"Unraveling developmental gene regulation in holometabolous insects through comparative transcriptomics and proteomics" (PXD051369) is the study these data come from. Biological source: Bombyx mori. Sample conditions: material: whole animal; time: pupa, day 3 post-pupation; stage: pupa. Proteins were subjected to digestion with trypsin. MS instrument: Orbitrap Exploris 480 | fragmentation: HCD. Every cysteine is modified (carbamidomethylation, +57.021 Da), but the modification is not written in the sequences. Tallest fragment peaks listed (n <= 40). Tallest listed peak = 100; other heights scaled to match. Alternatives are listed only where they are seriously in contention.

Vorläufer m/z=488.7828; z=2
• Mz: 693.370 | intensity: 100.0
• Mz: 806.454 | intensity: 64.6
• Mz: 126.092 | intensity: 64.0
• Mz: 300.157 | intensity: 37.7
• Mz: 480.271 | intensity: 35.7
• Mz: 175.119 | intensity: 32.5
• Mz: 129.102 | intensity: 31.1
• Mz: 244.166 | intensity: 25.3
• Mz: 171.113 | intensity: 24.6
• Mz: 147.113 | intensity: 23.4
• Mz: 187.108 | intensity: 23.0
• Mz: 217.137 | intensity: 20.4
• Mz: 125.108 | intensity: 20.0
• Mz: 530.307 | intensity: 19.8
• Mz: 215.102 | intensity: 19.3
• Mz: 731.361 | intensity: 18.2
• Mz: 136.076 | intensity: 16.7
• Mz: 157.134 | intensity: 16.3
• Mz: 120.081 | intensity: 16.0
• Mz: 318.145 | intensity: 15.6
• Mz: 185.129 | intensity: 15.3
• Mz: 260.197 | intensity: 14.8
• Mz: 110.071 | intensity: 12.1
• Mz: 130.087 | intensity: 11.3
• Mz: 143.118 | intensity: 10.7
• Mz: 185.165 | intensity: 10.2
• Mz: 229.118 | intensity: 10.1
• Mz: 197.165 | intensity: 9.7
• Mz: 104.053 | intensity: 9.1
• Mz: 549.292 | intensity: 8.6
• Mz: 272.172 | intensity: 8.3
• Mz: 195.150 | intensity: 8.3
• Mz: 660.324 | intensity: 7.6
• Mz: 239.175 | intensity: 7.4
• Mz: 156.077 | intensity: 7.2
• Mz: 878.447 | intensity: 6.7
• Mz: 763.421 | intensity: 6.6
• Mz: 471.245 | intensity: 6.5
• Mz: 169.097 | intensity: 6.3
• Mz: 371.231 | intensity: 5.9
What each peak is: {"175.119": "y(1)", "530.307": "y(4)", "693.370": "y(5)", "806.454": "y(6)", "171.113": "b(1)", "143.118": "a(1)", "480.271": "precursor-NH3++", "136.076": "imm. Y"}
Call: (ac)-KLYNQIR
Probability correct: 85%
Modified residues: acetylation on the N-terminus
Theoretical neutral mass: 975.5502 Da
Precursor mass error: +0.9 ppm
Backbone bonds with an ion: 4 of 6
Source protein: Peptidoglycan recognition protein (Q9XTN0)
Location: 175-181
Measured neutral mass: 975.551 Da
Residues whose order the peaks leave open: N4-I6